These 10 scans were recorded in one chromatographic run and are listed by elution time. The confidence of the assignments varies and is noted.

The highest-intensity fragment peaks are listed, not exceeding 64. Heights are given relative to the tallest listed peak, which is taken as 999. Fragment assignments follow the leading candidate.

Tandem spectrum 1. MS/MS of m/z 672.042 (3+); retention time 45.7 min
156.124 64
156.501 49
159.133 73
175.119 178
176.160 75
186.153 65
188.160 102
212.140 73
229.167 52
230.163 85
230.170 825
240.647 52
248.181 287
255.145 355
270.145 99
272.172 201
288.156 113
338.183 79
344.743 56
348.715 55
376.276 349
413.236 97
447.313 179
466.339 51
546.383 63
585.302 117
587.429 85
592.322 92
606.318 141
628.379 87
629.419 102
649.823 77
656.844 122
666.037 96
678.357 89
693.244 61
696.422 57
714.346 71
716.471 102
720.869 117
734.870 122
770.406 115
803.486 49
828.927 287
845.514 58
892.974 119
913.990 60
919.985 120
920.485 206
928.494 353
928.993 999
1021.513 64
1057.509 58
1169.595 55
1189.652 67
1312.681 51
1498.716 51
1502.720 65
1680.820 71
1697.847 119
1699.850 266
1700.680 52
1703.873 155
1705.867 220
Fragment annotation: -
What it could be: no confident match
Precursor neutral mass: 2013.104 Da

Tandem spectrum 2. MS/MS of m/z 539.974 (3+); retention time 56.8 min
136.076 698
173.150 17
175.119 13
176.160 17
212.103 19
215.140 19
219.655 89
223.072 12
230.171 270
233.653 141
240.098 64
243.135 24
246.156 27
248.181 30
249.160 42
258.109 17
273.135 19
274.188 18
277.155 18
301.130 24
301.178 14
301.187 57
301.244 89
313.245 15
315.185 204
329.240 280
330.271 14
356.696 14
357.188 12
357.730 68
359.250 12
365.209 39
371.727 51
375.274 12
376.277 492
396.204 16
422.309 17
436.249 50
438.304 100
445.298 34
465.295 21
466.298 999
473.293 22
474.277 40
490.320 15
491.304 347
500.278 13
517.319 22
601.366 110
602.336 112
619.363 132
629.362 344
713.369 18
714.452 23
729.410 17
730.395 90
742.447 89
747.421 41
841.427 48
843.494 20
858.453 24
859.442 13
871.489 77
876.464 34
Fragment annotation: y1+ at 376.277, y2+ at 491.304, y2++ at 246.156, y3+ at 619.363, y4+ at 747.421, y5+ at 876.464, b1+ at 329.240, b2+ at 466.298, b2++ at 233.653, b3+ at 629.362, b3++ at 315.185, b4+ at 742.447, b4++ at 371.727, b5+ at 871.489, b5++ at 436.249, b6++ at 500.278, y1-NH3+ at 359.250, y2-H2O+ at 473.293, y2-NH3+ at 474.277, y3-NH3+ at 602.336, y4-H2O+ at 729.410, y4-NH3+ at 730.395, y5-H2O+ at 858.453, y5-NH3+ at 859.442, a1+ at 301.244, a2+ at 438.304, a3+ at 601.366, a4+ at 714.452, a5+ at 843.494, int(LE-CO) at 215.140, int(EQ-H2O) at 240.098, int(LE) at 243.135, int(YL-CO) at 249.160, int(EQ) at 258.109, int(HY-CO) at 273.135, int(YL) at 277.155, int(HY) at 301.130, imm. Y at 136.076, whole tag at 230.171
What it could be:
#1 (+229.16)-VHYLEQQN(+0.98)K(+229.16), 0.99
Protein match: Neurofilament medium polypeptide (Nefm, P08553); Protein's organism: Mus musculus; Precursor neutral mass: 1616.900 Da; Order taken from the database: none

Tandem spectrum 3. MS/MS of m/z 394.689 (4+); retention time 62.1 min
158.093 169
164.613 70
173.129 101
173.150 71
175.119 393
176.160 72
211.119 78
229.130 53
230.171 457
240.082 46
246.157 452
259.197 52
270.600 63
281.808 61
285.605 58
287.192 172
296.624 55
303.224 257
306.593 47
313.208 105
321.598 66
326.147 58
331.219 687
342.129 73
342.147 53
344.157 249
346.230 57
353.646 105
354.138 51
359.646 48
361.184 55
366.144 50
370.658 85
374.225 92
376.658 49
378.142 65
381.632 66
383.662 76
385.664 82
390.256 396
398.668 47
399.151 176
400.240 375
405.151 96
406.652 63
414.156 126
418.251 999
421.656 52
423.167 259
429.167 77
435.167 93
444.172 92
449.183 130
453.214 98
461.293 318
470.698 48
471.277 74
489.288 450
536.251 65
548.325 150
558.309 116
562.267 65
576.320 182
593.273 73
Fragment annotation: -
What it could be: no peptide assigned
Precursor neutral mass: 1574.727 Da

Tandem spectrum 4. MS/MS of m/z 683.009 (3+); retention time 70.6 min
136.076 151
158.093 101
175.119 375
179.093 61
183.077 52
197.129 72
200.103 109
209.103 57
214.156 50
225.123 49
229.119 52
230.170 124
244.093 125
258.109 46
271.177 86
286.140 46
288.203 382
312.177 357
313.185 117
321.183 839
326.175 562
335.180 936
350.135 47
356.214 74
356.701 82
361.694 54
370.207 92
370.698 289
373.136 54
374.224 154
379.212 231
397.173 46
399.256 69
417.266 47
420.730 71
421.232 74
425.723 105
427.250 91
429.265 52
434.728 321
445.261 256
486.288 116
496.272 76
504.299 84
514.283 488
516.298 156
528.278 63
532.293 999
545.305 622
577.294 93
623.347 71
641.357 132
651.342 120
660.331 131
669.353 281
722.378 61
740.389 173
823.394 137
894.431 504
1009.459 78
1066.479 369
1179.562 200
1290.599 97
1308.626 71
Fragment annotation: -
What it could be: none found
Precursor neutral mass: 2046.005 Da

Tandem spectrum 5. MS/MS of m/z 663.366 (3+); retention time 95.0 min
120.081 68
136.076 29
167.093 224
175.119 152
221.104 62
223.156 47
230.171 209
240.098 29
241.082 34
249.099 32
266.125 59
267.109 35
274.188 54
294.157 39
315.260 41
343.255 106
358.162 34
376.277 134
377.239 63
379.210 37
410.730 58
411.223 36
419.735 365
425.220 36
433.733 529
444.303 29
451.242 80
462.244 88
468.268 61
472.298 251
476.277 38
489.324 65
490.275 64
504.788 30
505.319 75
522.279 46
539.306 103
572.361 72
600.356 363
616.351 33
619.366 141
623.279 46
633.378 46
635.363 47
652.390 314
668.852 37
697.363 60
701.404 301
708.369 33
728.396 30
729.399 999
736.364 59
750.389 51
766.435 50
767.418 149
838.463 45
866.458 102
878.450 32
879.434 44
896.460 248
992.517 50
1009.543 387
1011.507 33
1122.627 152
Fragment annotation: y1+ at 175.119, y2+ at 274.188, y3+ at 468.268, y4+ at 539.306, y5+ at 652.390, y6+ at 767.418, y7+ at 896.460, y8+ at 1009.543, y9+ at 1122.627, b1+ at 343.255, b2+ at 472.298, b3+ at 600.356, b4+ at 729.399, b5+ at 866.458, b5++ at 433.733, b6++ at 490.275, b9++ at 668.852, y3-NH3+ at 451.242, y4-NH3+ at 522.279, y5-NH3+ at 635.363, y6-NH3+ at 750.389, y7-H2O+ at 878.450, y7-NH3+ at 879.434, y8-NH3+ at 992.517, b5-NH3++ at 425.220, a1+ at 315.260, a2+ at 444.303, a3+ at 572.361, a4+ at 701.404, a5+ at 838.463, int(EH-H2O) at 249.099, int(AH(+57.02)) at 266.125, int(EH) at 267.109, int(H(+57.02)V) at 294.157, int(LED) at 358.162, int(IAH(+57.02)) at 379.210, whole tag at 230.171
What it could be:
#1 (+229.16)-LEQEHLLEDIAH(+57.02)VR, 0.90
Protein match: Neurofilament heavy polypeptide (Nefh, P19246); Protein's organism: Mus musculus; Precursor neutral mass: 1987.076 Da; Order taken from the database: none

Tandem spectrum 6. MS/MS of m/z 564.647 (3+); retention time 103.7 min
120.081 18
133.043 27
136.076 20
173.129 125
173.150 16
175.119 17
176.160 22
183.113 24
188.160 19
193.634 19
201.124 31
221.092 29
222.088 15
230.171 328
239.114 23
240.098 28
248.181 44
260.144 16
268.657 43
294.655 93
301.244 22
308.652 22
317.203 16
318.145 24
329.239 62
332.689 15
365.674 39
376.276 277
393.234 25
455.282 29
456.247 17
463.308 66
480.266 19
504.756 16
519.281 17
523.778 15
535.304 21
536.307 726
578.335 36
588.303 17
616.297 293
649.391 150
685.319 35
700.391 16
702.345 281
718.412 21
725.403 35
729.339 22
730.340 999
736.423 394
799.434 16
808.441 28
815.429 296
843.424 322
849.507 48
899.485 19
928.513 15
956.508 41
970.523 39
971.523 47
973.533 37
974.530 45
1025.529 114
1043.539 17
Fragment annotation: -
What it could be: unidentified
Precursor neutral mass: 1690.919 Da

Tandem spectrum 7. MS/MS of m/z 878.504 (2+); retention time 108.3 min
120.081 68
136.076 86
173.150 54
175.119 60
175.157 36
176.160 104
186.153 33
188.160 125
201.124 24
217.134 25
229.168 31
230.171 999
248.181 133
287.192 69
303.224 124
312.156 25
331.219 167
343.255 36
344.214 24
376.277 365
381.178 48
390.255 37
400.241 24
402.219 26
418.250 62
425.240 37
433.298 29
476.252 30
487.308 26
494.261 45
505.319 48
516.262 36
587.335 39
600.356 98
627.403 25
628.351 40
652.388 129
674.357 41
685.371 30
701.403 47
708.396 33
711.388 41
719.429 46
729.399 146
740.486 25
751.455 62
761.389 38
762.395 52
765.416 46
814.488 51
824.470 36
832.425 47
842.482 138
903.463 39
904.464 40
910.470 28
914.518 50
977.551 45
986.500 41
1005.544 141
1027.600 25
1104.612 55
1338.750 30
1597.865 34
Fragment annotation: y1+ at 376.277, y2+ at 505.319, y3+ at 652.388, y4+ at 751.455, y5+ at 914.518, y6+ at 1027.600, y9+ at 1338.750, b1+ at 331.219, b2+ at 418.250, b4+ at 628.351, b5+ at 729.399, b6+ at 842.482, b7+ at 1005.544, b8+ at 1104.612, y2-H2O+ at 487.308, b2-H2O+ at 400.241, b5-H2O+ at 711.388, b6-H2O+ at 824.470, a1+ at 303.224, a2+ at 390.255, a4+ at 600.356, a5+ at 701.403, a6+ at 814.488, a7+ at 977.551, int(Q(-17.03)VT) at 312.156, int(Q(-17.03)VTL) at 425.240, imm. F at 120.081, imm. Y at 136.076, whole tag at 230.171
What it could be:
#1 (+229.16)-TSQ(-17.03)VTLYVFEK(+229.16), 0.75
Precursor neutral mass: 1754.993 Da

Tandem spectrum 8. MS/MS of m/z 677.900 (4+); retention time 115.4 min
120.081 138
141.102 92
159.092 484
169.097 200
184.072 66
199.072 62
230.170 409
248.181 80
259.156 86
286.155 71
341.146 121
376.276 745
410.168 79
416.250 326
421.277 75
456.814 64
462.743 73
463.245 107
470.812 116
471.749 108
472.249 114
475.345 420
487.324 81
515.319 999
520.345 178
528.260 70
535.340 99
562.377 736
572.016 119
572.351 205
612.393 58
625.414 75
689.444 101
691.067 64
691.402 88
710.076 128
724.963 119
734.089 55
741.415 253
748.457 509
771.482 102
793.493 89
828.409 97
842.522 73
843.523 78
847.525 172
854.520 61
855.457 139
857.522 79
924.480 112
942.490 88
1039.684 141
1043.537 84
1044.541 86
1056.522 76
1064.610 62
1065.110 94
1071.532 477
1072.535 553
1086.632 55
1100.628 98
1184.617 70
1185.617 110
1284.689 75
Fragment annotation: b5++ at 421.277, b6++ at 470.812, b7+ at 1039.684, b7++ at 520.345, b9++ at 625.414, b10++ at 689.444, b11++ at 724.963, b12++ at 793.493, b13++ at 857.522, b13+++ at 572.016, b16+++ at 691.067, b17++ at 1064.610, b17+++ at 710.076, whole tag at 230.170, b13+++ M+1 at 572.351, b16+++ M+1 at 691.402, b17++ M+1 at 1065.110
What it could be:
#1 (+229.16)-RLTIQVVPIQAHQIEN(+0.98)GALPALP, 0.60
Precursor neutral mass: 2707.571 Da

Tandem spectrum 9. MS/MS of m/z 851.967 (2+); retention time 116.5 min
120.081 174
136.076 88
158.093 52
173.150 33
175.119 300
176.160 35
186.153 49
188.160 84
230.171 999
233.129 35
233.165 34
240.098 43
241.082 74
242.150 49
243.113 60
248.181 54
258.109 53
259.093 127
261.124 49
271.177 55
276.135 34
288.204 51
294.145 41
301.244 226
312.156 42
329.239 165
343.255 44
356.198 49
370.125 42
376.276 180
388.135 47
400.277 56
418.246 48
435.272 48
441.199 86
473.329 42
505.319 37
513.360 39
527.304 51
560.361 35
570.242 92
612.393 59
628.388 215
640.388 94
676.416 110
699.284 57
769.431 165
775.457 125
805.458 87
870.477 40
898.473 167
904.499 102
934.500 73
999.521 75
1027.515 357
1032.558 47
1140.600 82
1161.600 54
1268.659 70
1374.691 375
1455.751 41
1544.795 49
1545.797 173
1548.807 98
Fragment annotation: y1+ at 175.119, y2+ at 288.204, y3+ at 435.272, y5+ at 676.416, y6+ at 805.458, y7+ at 934.500, y11+ at 1374.691, b1+ at 329.239, b3+ at 527.304, b4+ at 640.388, b5+ at 769.431, b6+ at 898.473, b7+ at 1027.515, b8+ at 1140.600, b9+ at 1268.659, y1-NH3+ at 158.093, y2-NH3+ at 271.177, y3-NH3+ at 418.246, a1+ at 301.244, a4+ at 612.393, a6+ at 870.477, a7+ at 999.521, int(EE-H2O) at 241.082, int(IQ) at 242.150, int(EE) at 259.093, int(QF) at 276.135, int(ES(-18.01)L-H2O) at 294.145, int(ES(-18.01)L) at 312.156, int(EEE-H2O) at 370.125, int(EEE) at 388.135, int(ES(-18.01)LE) at 441.199, imm. F at 120.081, whole tag at 230.171
What it could be:
#1 (+229.16)-VES(-18.01)LEEEIQFLR, 0.60
#2 (+229.16)-VE(-18.01)SLEEEIQFLR, 0.25
Protein match: Glial fibrillary acidic protein (Gfap, P03995); Protein's organism: Mus musculus; Precursor neutral mass: 1701.919 Da

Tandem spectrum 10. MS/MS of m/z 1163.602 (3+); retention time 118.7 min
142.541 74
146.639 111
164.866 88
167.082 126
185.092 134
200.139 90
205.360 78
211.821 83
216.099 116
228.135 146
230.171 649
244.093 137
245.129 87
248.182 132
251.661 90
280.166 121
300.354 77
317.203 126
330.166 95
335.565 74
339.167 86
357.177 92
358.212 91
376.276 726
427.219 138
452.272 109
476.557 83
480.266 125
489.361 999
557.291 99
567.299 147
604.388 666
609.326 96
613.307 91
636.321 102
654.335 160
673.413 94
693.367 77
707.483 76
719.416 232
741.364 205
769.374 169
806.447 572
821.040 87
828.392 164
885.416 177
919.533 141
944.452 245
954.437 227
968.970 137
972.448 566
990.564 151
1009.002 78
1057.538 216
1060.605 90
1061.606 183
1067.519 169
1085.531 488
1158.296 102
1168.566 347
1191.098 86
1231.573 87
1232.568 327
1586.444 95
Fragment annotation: y1+ at 376.276, y2+ at 489.361, y3+ at 604.388, y4+ at 719.416, y5+ at 806.447, y6+ at 919.533, y7+ at 990.564, y8+ at 1061.606, b1+ at 317.203, b2+ at 480.266, b3+ at 567.299, b4+ at 654.335, b5+ at 741.364, b6+ at 828.392, b7+ at 885.416, b8+ at 972.448, b9+ at 1085.531, b10+ at 1232.568, b4-H2O+ at 636.321, b8-H2O+ at 954.437, b9-H2O+ at 1067.519, b10-CH4SO+ at 1168.566, a2+ at 452.272, a8+ at 944.452, a9+ at 1057.538, int(PS-H2O) at 167.082, int(PS) at 185.092, int(NL-CO) at 200.139, int(SQ) at 216.099, int(NL) at 228.135, int(EN) at 244.093, int(SLE) at 330.166, int(LEN-H2O) at 339.167, int(LEN) at 357.177, int(PSLE) at 427.219, whole tag at 230.171
What it could be:
#1 (+229.16)-SYSSSSGSLM(+15.99)PSLENLDLSQVAAISN(+0.98)DLK(+229.16), 0.98
Protein match: Neurofilament light polypeptide (Nefl, P08551); Protein's organism: Mus musculus; Precursor neutral mass: 3487.784 Da; Order taken from the database: P11-V21

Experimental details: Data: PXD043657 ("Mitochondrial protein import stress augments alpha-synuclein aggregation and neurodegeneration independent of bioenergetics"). Species of origin: Mus musculus. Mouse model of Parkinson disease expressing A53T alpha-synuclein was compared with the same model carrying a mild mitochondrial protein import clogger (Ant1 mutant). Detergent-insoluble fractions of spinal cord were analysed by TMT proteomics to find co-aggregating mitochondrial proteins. Experimental condition: material: spinal cord, Triton X-100 insoluble fraction; extract: 0.5% Triton X-100 insoluble fraction. Digestion protease: trypsin. Data were collected on Orbitrap Fusion Lumos.